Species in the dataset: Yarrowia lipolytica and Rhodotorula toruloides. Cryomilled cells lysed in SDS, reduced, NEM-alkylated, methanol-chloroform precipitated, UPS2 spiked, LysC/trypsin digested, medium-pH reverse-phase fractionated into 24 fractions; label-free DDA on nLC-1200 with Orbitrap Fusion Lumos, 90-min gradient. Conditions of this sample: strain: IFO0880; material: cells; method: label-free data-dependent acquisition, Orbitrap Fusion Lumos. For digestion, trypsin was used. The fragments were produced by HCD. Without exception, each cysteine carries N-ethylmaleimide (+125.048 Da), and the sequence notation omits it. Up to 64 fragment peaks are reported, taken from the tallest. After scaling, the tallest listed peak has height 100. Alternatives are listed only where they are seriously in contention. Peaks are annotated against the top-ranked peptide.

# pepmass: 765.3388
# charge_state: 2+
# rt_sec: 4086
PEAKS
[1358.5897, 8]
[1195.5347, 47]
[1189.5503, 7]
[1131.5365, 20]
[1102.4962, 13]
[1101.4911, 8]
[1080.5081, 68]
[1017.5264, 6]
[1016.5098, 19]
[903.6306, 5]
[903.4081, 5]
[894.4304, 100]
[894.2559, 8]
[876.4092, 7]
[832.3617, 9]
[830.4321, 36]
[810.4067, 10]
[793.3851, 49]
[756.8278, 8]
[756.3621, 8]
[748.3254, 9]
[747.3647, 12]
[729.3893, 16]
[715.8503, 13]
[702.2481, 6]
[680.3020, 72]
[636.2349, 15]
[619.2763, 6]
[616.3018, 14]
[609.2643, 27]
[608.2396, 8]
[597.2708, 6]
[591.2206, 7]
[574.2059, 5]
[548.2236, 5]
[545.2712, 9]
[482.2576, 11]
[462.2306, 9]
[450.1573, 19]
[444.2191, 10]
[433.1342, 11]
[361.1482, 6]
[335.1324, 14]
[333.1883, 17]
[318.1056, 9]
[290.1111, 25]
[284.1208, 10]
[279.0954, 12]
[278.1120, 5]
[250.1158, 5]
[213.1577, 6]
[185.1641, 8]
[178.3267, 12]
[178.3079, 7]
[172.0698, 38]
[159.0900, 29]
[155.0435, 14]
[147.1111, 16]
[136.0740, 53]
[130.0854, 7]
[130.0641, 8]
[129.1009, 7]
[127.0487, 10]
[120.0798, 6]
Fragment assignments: 147.1111 = y1 | 333.1883 = y2 | 462.2306 = y3 | 609.2643 = y4 | 680.3020 = y5 | 793.3851 = y6 | 894.4304 = y7 | 1080.5081 = y8 | 1195.5347 = y9 | 1358.5897 = y10 | 172.0698 = b2 | 335.1324 = b3 | 450.1573 = b4 | 636.2349 = b5 | 129.1009 = y1-H2O | 130.0854 = y1-NH3 | 444.2191 = y3-H2O | 616.3018 = y5-CH4SO | 729.3893 = y6-CH4SO | 830.4321 = y7-CH4SO | 1016.5098 = y8-CH4SO | 1131.5365 = y9-CH4SO | 155.0435 = b2-NH3 | 318.1056 = b3-NH3 | 433.1342 = b4-NH3 | 832.3617 = b7-H2O | 608.2396 = a5 | 250.1158 = int. NY-CO | 278.1120 = int. NY | 279.0954 = int. YD | 136.0740 = imm Y | 159.0900 = imm W
Top candidate: GNYDWTIAM[Oxidation]EWK (99%)
Mods: oxidation on M9 | Explained intensity: 74% | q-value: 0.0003 | Measured neutral mass: 1528.663 Da | Residues the ladder does not order: G1-N2